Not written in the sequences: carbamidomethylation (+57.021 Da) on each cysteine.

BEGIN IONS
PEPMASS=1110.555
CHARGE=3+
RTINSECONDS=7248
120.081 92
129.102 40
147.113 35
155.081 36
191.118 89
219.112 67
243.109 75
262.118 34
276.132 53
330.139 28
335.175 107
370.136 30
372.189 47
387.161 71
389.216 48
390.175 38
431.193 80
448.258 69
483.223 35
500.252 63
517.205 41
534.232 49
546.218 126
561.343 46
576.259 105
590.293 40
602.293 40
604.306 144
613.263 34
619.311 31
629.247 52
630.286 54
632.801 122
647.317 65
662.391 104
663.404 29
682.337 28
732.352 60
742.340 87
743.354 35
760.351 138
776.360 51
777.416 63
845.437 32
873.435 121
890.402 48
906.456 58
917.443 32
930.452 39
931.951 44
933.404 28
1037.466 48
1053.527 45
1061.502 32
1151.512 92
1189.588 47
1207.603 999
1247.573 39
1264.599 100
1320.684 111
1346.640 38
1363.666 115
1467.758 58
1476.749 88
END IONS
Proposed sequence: AFEGGKGENFNLVIGSNQFIPGFEDTLIGMK (prob. 99%)
Molecular formula: C151H229N37O46S
Calculated mass: 3328.6438 Da
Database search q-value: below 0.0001
Protein match: Trigger factor (tig, A0AAI8ML35)
Location: 180-210
Taxon: Helicobacter cinaedi
Measured neutral mass: 3328.643 Da
Stretches of unproven order: A1-F2, E3-K6, G15-Q18, P21-G22, G29-M30
Explained peaks:
- immonium F, 120.081
- y1-H2O, 129.102
- y1, 147.113
- int PG, 155.081
- a2, 191.118
- b2, 219.112
- int NQ, 243.109
- int NF, 262.118
- int QF, 276.132
- int SNQ, 330.139
- y3, 335.175
- int EGGK, 372.189
- int GSNQ, 387.161
- y7²⁺, 389.216
- int NQF, 390.175
- int PGFE, 431.193
- y4, 448.258
- int PGFED, 546.218
- y5, 561.343
- b11²⁺, 576.259
- b6, 590.293
- y11²⁺, 604.306
- b7-NH3, 630.286
- b12²⁺, 632.801
- b7, 647.317
- y6, 662.391
- b13²⁺, 682.337
- b8, 776.360
- y7, 777.416
- b9, 890.402
- y8, 906.456
- b18²⁺, 931.951
- b10, 1037.466
- y9, 1053.527
- b11, 1151.512
- y11-H2O, 1189.588
- y11, 1207.603
- b12-NH3, 1247.573
- b12, 1264.599
- y12, 1320.684
- b13-NH3, 1346.640
- b13, 1363.666
- y13, 1467.758
- b14, 1476.749

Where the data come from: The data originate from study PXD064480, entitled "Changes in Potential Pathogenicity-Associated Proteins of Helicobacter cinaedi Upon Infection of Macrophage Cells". Source organism: Helicobacter cinaedi CCUG 18818 = ATCC BAA-847. Conditions of this sample: strain: ATCC BAA-847. The peptides come from proteins digested with trypsin. Acquired on Q Exactive HF.